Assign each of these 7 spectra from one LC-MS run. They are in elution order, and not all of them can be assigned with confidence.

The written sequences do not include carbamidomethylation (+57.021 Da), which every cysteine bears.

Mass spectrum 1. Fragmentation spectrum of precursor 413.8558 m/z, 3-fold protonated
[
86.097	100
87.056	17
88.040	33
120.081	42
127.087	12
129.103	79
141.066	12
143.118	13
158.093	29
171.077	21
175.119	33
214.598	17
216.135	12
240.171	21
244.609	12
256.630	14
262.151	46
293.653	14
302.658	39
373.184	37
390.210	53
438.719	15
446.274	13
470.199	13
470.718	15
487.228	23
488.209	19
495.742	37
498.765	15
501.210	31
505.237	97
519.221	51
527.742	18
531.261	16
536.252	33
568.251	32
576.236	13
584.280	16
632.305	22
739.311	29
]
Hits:
#1 NANGERFM(ox)ER | medium, 65%
#2 WSM(ox)GSGIDQSR | very low, 15%
#3 none of these | very low, 20%
More than one peptide fits the precursor and some of the fragments.
Identified fragments under the best match: 87.056 a1, 120.081 F immonium, 158.093 a2, 175.119 y1, 438.719 y7-CH4SO^2+, 470.718 y7^2+, 495.742 y8-CH4SO^2+, 519.221 y8-NH3^2+, 527.742 y8^2+

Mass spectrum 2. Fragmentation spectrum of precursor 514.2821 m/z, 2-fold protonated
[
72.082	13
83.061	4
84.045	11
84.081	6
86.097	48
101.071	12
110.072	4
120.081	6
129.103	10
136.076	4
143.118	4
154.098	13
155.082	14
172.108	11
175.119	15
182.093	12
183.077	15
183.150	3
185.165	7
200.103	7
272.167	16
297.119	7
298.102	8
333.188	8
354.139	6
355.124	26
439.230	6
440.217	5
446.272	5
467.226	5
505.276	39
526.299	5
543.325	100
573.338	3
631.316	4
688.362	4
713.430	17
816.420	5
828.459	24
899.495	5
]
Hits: unknown

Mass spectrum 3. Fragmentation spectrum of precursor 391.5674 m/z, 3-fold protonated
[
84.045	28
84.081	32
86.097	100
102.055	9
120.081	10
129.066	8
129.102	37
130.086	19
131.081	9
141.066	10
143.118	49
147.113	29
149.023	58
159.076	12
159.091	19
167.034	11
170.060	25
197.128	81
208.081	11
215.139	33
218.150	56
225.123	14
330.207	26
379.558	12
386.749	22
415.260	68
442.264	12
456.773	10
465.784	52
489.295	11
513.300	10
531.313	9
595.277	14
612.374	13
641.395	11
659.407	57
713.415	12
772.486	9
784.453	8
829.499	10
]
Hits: unidentified

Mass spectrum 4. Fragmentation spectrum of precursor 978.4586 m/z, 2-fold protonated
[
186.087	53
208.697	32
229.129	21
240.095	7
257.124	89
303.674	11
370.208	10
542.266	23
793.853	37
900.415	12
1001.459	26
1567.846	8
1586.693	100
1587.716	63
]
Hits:
#1 QQITDGTMDIGFGWSATK | very low, 25%
#2 none of these | medium, 75%
Identified fragments: 229.129 a2, 240.095 b2-NH3, 257.124 b2, 370.208 b3, 793.853 y15^2+, 1586.693 y15

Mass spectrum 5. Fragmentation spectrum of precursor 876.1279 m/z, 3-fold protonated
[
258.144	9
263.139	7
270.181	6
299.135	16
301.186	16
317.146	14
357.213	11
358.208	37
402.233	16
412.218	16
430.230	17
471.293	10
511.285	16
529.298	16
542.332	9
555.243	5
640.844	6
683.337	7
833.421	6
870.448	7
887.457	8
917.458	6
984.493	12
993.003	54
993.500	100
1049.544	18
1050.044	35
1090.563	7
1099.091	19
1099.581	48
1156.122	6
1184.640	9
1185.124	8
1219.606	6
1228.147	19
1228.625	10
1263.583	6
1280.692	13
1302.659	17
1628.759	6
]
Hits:
#1 GTVVATGAPDAIRADPAVRAAYLGEGGA | low, 60%
#2 none of these | low, 40%
Identified fragments: 258.144 b3, 357.213 b4, 511.285 b6-H2O, 529.298 b6, 640.844 b14^2+, 870.448 precursor-NH3^3+, 1049.544 y22^2+, 1050.044 y22^2+ iso1, 1185.124 y25^2+, 1280.692 b14

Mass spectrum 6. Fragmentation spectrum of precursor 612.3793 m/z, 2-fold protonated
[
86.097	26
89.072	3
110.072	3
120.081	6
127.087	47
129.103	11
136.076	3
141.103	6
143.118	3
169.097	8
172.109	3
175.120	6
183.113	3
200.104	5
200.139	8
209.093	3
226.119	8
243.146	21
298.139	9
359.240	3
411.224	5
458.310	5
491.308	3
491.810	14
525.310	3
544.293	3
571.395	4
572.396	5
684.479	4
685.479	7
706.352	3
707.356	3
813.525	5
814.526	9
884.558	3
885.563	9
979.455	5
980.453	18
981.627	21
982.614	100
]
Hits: none found

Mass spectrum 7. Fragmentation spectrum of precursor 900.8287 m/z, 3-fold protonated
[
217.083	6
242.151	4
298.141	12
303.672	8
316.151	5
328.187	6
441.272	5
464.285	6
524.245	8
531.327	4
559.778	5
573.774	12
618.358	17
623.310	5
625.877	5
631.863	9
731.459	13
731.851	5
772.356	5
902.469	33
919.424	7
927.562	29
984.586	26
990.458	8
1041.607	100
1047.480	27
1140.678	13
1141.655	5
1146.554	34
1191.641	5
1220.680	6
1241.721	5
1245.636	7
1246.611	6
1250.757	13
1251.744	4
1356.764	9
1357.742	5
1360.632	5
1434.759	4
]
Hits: no peptide assigned

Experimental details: In terms of species, the sample is from Burkholderia sp. H5.7(2011). Experimental condition: strain: SRS-46; genome: SAMN08567954; material: cells; treatment: untreated (no uranium); dose: 0 µM uranium; time: 1 day; medium: 4 M medium with 0.04% yeast extract. Digestion protease: trypsin. Data acquired on Q Exactive.